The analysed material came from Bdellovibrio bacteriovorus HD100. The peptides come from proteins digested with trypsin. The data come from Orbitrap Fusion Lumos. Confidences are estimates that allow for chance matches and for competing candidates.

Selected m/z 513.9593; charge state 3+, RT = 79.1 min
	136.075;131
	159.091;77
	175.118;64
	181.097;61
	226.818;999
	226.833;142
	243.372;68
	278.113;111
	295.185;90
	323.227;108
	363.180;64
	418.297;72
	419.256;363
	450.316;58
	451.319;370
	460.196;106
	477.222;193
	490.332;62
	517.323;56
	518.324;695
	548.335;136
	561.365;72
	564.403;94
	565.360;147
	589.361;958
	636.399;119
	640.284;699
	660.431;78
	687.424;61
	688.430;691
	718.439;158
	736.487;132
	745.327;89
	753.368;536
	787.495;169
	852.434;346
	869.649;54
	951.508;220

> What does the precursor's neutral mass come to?
1538.856 Da [(m/z − 1.00728) × 3].

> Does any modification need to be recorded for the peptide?
Yes. Mods: a TMTpro tag on the N-terminus.

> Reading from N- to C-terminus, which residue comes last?
Arginine [R].

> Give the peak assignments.
175.118: y1 +R; 363.180: y3 +MG; 477.222: y4 +N; 640.284: y5 +Y; 753.368: y6 +L; 852.434: y7 +V; 951.508: y8 +V; 419.256: b1 +[TMTpro]-N; 518.324: b2 +V; 589.361: b3 +A; 688.430: b4 +V; 787.495: b5 +V; 460.196: y4-NH3; 490.332: a2; 561.365: a3; 660.431: a4; 278.113: YN internal; 136.075: immonium Y

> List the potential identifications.
1) [TMTpro]-NVAVVLYNMGR (confidence 99%)